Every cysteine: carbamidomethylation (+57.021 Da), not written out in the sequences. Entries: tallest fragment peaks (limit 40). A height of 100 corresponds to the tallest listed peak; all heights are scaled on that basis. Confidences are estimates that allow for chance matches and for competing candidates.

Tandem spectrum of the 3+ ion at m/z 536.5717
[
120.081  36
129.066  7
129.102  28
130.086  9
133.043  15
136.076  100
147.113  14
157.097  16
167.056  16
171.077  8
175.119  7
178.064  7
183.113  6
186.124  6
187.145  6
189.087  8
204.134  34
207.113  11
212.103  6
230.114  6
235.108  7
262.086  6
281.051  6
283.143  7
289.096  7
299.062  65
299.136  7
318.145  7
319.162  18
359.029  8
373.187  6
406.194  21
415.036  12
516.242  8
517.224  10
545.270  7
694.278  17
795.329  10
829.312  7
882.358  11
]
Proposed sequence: VGATSFYSTCQSN(+0.98)GK
Match confidence: 99%
Close rivals: n/a
Modifications: deamidation on N13
Elemental formula: C67H102N18O26S
Calculated mass: 1606.6933 Da
Share of listed intensity explained: 72%
Cleavages seen: 8 of 14
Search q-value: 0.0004
Source protein: Complement C1s subcomponent (C1S, P09871)
Organism: Homo sapiens
Neutral mass: 1606.693 Da
Residues whose order the peaks leave open: V1-G2, A3-Y7, C10-Q11
Peak assignments:
120.081: imm(F)
129.066: int(GA)
129.102: a2
130.086: y1-NH3
133.043: imm(C(cam))
136.076: imm(Y)
147.113: y1
157.097: b2
171.077: int(TS-H2O)
186.124: y2-H2O
189.087: int(TS)
204.134: y2
207.113: int(SF-CO)
212.103: int(GAT-H2O)
230.114: int(GAT)
235.108: int(SF)
262.086: int(TC)
289.096: int(CQ)
319.162: y3
406.194: y4
516.242: y5-H2O
517.224: y5-NH3
545.270: b6-H2O
694.278: y6
795.329: y7
882.358: y8

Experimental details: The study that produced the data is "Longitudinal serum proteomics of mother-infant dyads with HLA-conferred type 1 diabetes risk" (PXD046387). Material from Homo sapiens was analysed. Recorded for this sample: material: serum; clinical group: HLA-conferred type 1 diabetes risk; time: time of delivery. Digestion was done with trypsin. The fragmentation method was HCD, and the measurements were made on Q Exactive HF.